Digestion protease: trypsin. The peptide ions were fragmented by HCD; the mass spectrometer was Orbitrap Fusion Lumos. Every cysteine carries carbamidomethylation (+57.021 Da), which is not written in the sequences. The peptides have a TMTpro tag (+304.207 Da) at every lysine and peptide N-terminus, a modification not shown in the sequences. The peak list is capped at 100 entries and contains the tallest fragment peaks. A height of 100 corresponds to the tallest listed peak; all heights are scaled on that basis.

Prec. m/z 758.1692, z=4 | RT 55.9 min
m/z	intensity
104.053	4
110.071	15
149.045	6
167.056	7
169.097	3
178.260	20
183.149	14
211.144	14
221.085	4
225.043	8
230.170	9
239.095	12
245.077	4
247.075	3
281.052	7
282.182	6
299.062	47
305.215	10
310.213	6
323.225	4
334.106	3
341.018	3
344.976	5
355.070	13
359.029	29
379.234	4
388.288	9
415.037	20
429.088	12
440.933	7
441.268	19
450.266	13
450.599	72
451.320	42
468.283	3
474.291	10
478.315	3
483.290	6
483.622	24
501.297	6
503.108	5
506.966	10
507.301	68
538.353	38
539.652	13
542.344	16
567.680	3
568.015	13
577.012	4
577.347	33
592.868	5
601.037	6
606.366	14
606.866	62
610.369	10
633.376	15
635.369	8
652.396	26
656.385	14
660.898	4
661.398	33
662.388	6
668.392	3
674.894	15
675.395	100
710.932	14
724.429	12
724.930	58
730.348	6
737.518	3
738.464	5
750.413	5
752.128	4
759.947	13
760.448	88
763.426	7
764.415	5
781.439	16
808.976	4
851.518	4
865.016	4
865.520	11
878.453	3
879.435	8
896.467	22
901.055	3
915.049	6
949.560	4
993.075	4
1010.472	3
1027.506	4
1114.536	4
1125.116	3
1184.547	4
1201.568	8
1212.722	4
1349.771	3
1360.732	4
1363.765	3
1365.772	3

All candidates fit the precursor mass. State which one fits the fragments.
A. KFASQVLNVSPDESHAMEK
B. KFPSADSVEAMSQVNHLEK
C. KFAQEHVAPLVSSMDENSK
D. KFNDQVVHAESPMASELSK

C, that is, KFAQEHVAPLVSSMDENSK.

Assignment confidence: very high, 99%
Fragment assignments:
675.395,b6^2
760.448,b8^2
450.599,b6^3
507.301,b8^3
606.866,b5^2
724.930,b7^2
451.320,y1
538.353,y2
577.347,b10^3
652.396,y3
483.622,b7^3
896.467,y5
542.344,b4^2
781.439,y4
110.071,immonium H
211.144,int PL
183.149,int PL-28
539.652,b9^3
865.520,b10^2
610.369,b11^3
305.215,whole tag
879.435,y5-17
635.369,y3-17
1201.568,y8
763.426,y4-18
310.213,int PLV
915.049,b11^2
282.182,int APL
750.413,b15^3
764.415,y4-17
245.077,int DE
1212.722,b5
1114.536,y7
104.053,immonium M
949.560,b12-18^2
1184.547,y8-17
1027.506,y6
808.976,b9^2
993.075,b13-18^2
668.392,b13^3
878.453,y5-18
737.518,b1
247.075,int MD
1125.116,b15^2
1349.771,b6
1010.472,y6-17
334.106,int SMD
478.315,b3^2
169.097,int AP